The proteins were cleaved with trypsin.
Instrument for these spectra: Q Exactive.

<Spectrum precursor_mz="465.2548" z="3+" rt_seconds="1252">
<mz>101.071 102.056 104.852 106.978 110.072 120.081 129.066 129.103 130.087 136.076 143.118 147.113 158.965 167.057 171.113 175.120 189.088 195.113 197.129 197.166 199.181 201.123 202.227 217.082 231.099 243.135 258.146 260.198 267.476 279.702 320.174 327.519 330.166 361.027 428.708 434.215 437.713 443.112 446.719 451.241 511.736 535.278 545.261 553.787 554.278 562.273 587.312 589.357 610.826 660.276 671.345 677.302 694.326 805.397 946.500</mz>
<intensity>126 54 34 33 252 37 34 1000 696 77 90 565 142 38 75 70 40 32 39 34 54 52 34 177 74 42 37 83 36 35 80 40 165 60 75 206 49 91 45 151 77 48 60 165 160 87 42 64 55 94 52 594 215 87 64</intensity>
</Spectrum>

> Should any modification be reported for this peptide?
Modifications to report: none.

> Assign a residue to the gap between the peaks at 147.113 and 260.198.
The gap is 113.085, which matches leucine or isoleucine (L/I), residue mass 113.084.

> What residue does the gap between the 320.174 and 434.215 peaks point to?
The peaks are 114.041 apart, matching asparagine (N) with residue mass 114.043.

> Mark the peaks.
y1+ +K 147.113; y2+ +I 260.198; y5+ +SEL 589.357; b2+ +RY 320.174; b3+ +N 434.215; b4+ +Q 562.273; b5+ +D 677.302; b6+ +K 805.397; b7++ +S 446.719; y1-H2O+ 129.103; y1-NH3+ 130.087; b5-NH3+ 660.276; b7-H2O++ 437.713; internal SEL 330.166; imm. Q 101.071; imm. E 102.056; imm. Y 136.076

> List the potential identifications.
{"RYNQDKSELIK": 0.99}

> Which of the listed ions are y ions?
y1, y2 and y5.

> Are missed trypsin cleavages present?
Cleavage was missed after R1 and K6, for a total of 2.

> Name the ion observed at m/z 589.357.
The ion y5+ accounts for m/z 589.357: the last 5 residues (SELIK), charge 1+.